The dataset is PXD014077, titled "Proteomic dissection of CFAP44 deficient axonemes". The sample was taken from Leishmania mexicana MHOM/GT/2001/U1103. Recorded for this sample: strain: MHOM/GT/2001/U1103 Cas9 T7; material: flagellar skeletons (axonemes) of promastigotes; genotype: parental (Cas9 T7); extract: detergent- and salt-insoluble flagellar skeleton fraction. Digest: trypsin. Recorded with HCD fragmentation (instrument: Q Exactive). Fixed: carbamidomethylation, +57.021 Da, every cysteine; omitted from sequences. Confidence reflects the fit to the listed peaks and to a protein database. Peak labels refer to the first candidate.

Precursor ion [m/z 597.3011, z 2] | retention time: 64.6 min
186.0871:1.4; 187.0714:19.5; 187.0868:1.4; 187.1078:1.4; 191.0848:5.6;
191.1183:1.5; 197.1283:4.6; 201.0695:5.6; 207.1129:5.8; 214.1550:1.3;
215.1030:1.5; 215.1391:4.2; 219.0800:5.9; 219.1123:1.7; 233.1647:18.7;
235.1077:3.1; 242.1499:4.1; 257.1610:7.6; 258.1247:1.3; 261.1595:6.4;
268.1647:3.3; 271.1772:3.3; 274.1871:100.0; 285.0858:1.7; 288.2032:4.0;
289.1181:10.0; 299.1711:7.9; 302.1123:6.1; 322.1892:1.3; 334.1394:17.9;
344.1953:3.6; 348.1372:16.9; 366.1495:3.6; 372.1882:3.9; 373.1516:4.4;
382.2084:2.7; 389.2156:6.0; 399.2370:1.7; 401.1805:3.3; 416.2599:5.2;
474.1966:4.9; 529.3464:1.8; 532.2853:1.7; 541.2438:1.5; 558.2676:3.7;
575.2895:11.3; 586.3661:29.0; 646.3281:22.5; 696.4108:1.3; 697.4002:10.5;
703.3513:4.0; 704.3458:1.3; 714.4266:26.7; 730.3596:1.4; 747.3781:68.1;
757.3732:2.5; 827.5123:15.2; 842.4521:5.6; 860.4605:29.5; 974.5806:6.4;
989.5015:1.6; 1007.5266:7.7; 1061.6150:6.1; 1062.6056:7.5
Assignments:
* 274.19 = y2 +VR
* 389.22 = y3 +D
* 575.29 = y4 +W
* 646.33 = y5 +A
* 747.38 = y6 +T
* 860.46 = y7 +L
* 1007.53 = y8 +F
* 187.07 = b2 +DA
* 334.14 = b3 +F
* 257.16 = y2-NH3
* 372.19 = y3-NH3
* 558.27 = y4-NH3
* 842.45 = y7-H2O
* 187.11 = internal-DV-CO
* 191.12 = internal-AF-CO
* 197.13 = internal-LT-H2O
* 215.10 = internal-DV
* 215.14 = internal-LT
* 219.11 = internal-AF
* 233.16 = internal-FL-CO
* 258.12 = internal-AW
* 261.16 = internal-FL
* 302.11 = internal-WD
* 373.15 = internal-AWD
* 401.18 = internal-WDV
* 474.20 = internal-TAWD
Match: DAFLTAWDVR
Certainty: 99%
Chemical formula: C55H80N14O16; Monoisotopic mass: 1192.5877 Da; Error: -0.0 ppm; Bond coverage: 7 of 9; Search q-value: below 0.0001; Measured neutral mass: 1192.588 Da; Order taken from the database: D1-A2, V9-R10
Probably co-isolated: MSFLQGIQLR, 2+, precursor 596.83. Ions: b2 219.08, y2 288.20, b3 366.15, y3 416.26, y4 529.35, y5 586.37, y6 714.43, y7 827.51, y8 974.58, y9 1061.62